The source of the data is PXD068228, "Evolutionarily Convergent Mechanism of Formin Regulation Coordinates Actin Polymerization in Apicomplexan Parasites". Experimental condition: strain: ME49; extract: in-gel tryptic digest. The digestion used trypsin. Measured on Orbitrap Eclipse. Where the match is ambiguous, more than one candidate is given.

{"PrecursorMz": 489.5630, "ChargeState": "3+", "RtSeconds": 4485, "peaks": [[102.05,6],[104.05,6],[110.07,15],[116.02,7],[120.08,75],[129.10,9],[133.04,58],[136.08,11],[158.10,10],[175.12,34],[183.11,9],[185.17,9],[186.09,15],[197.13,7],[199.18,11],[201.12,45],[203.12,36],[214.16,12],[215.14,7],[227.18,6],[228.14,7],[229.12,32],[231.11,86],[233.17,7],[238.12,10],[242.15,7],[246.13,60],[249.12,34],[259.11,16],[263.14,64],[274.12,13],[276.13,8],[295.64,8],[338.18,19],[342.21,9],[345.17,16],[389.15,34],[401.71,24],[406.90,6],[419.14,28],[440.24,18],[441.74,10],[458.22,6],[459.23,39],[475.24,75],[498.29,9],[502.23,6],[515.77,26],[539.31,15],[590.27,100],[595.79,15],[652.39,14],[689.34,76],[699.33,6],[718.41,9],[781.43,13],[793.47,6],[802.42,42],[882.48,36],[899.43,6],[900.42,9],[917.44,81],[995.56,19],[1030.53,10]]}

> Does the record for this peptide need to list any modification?
Yes, the peptide has carbamidomethylation on C3.

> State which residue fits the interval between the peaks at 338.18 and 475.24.
The distance between the peaks is 137.06, which fits the residue mass of histidine (H), 137.06.

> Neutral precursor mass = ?
1465.667 Da, where the mass equals 3 times (m/z − 1.00728).

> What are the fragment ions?
102.05 is a1 | 110.07 is immonium H | 120.08 is immonium F | 133.04 is immonium C(cam) | 136.08 is immonium Y | 175.12 is y1 | 201.12 is int. LD-CO | 229.12 is int. LD | 238.12 is y3++ | 246.13 is int. C(+57.02)L-CO | 249.12 is a2 | 259.11 is b2-H2O | 274.12 is int. C(+57.02)L | 295.64 is y4++ | 338.18 is y2 | 345.17 is y5++ | 389.15 is int. C(+57.02)LD | 401.71 is y6++ | 419.14 is b3-H2O | 458.22 is y3-NH3 | 459.23 is y7++ | 475.24 is y3 | 502.23 is int. C(+57.02)LDL | 515.77 is y8++ | 590.27 is y4 | 595.79 is y9++ | 689.34 is y5 | 802.42 is y6 | 899.43 is y7-H2O | 900.42 is y7-NH3 | 917.44 is y7 | 1030.53 is y8

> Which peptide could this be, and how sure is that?
EFC(+57.02)LDLVDHYR - very strong
Another precursor seems to contribute: MVQIITELVHQR, charge 3, m/z 489.61; its peaks: 440.24 is y3 | 539.31 is y4 | 652.39 is y5 | 781.43 is y6 | 882.48 is y7